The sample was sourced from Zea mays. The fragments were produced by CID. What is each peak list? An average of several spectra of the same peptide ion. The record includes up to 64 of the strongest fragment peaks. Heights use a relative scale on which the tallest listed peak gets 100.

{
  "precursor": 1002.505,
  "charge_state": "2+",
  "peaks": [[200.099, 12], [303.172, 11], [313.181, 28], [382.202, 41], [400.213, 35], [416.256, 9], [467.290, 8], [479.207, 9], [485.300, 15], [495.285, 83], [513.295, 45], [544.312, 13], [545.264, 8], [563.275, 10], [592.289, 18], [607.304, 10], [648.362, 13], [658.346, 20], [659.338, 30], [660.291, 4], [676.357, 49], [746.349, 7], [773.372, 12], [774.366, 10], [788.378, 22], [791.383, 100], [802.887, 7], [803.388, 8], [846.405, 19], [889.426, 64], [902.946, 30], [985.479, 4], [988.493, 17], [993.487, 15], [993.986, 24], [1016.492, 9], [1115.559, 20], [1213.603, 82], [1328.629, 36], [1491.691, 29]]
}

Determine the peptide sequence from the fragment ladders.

The neutral mass of the precursor (m/z 1002.505, 2+) is 2002.995 Da.

y ladder, read from the C-terminal end, beginning with water plus a proton (19.018):
y2 303.172: +284.154 = a gap that may be Q + R (this step gives no order)
y3 416.256: +113.084 = L/I
y4 544.312: +128.056 = Q
y5 659.338: +115.026 = D
y6 788.378: +129.040 = E
y7 889.426: +101.048 = T
y8 988.493: +99.067 = V
y10 1213.603: +225.110 = a gap that may be P + Q (this step gives no order)
y11 1328.629: +115.026 = D
y12 1491.691: +163.062 = Y
Delta (MH+ - last y): 512.31 = an unassigned stretch

With a proton (1.007) as the starting point, the b ladder from the N-terminus reads:
b2 200.099: +199.092 = a gap that may be A + Q (this step gives no order)
b3 313.181: +113.082 = L/I
b4 400.213: +87.032 = S
b5 513.295: +113.082 = L/I
b6 676.357: +163.062 = Y
b7 791.383: +115.026 = D
b9 1016.492: +225.109 = a gap that may be P + Q (this step gives no order)
b10 1115.559: +99.067 = V

Together the steps give [gap 199.092]LSLYD[gap 225.109]VTEDQL[gap 284.154], with each open stretch written as its mass. Any L could be I.

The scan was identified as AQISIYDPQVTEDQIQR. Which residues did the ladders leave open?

The gap of 199.092 is AQ, calculated 199.096.
The gap of 225.109 is PQ, calculated 225.111.
The gap of 284.154 is QR, calculated 284.160.
Peptide mass: 2002.996 Da (calculated).

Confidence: 0.99
Marked peaks: {"y2": 303.172, "y3": 416.256, "y4": 544.312, "y5": 659.338, "y6": 788.378, "y7": 889.426, "y8": 988.493, "y10": 1213.603, "y10^2": 607.304, "y11": 1328.629, "y12": 1491.691, "y12^2": 746.349, "y13^2": 802.887, "y14^2": 846.405, "y15^2": 902.946, "b2": 200.099, "b3": 313.181, "b4": 400.213, "b5": 513.295, "b6": 676.357, "b7": 791.383, "b9": 1016.492, "b10": 1115.559, "b4-H2O": 382.202, "b5-H2O": 495.285, "b6-H2O": 658.346, "b7-H2O": 773.372, "a5": 485.300, "a6": 648.362, "precursor-H2O^2": 993.487, "precursor-NH3^2": 993.986, "internal SIYD": 479.207, "b7-H2O isotope": 774.366, "y13^2 isotope": 803.388}